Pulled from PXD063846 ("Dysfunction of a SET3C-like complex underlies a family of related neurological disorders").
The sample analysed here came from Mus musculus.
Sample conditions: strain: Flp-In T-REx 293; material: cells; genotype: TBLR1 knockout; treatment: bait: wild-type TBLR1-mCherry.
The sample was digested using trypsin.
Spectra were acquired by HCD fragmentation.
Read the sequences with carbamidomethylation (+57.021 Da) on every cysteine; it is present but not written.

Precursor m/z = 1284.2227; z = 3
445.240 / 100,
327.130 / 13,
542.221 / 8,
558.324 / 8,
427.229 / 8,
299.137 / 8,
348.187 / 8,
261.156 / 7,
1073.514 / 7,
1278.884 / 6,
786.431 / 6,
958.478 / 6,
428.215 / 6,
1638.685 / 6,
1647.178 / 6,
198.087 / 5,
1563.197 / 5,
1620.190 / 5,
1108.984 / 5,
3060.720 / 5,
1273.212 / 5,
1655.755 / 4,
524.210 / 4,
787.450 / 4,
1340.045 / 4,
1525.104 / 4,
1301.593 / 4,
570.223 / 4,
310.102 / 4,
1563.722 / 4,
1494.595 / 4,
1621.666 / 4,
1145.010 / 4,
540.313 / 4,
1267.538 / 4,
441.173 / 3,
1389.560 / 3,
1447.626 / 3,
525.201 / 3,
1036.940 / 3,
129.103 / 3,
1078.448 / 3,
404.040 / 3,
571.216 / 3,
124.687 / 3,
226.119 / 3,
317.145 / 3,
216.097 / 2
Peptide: (+26)-NGENTANGEENGAHTIANNHTDMMEVDGDVEIPSNK, probability 40%; else something else, probability 60%
Precursor neutral mass: 3849.646 Da
Peak annotations:
| m/z | ion |
|---|---|
| 261.156 | y2 |
| 348.187 | y3 |
| 445.240 | y4 |
| 558.324 | y5 |
| 786.431 | y7 |
| 958.478 | y9 |
| 1073.514 | y10 |
| 1563.722 | y14 |
| 198.087 | b2 |
| 327.130 | b3 |
| 441.173 | b4 |
| 542.221 | b5 |
| 1340.045 | b25++ |
| 1389.560 | b26++ |
| 1647.178 | b31++ |
| 129.103 | y1-H2O |
| 427.229 | y4-H2O |
| 428.215 | y4-NH3 |
| 540.313 | y5-H2O |
| 310.102 | b3-NH3 |
| 524.210 | b5-H2O |
| 525.201 | b5-NH3 |
| 1078.448 | b21-NH3++ |
| 299.137 | a3 |
| 216.097 | int. NT |